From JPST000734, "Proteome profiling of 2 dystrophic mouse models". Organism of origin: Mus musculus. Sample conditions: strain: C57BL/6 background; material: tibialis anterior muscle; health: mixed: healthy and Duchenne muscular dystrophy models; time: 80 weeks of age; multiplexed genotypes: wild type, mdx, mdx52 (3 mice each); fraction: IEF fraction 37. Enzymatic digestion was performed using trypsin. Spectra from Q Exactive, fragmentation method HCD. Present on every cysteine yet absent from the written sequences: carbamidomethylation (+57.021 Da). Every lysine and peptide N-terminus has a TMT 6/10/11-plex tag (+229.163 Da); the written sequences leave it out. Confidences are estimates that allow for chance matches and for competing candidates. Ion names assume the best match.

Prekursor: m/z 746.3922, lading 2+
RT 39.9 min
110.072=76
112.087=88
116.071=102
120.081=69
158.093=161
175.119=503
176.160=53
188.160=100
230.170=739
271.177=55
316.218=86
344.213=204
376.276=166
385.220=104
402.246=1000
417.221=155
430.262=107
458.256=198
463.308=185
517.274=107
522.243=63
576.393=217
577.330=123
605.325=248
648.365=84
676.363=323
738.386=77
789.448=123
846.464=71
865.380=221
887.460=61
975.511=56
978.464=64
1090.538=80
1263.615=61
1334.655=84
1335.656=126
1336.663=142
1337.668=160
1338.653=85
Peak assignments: y1 +R (175.119), y4 +GGL (402.246), y5 +D (517.274), y9 (887.460), b1 +N (344.213), b2 +N (458.256), b3 +F (605.325), b4 +A (676.363), b5 +L (789.448), b6 +G (846.464), b7 +E (975.511), b8 +D (1090.538), y1-NH3 (158.093), y2-NH3 (271.177), y4-NH3 (385.220), a1 (316.218), a2 (430.262), a3 (577.330), a4 (648.365), R-NH3 immonium (112.087), F immonium (120.081), whole tag (230.170)
Match: NNFALGEDGGLR (very strong, 99%)
Formula: C61[13C]4H103N18[15N]O21 | Theoretical neutral mass: 1490.7680 Da | Intensity explained: 68% | Bonds covered: 9 of 11 | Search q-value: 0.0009 | From protein: Pyridine nucleotide-disulfide oxidoreductase domain-containing protein 1 (Pyroxd1, Q3TMV7)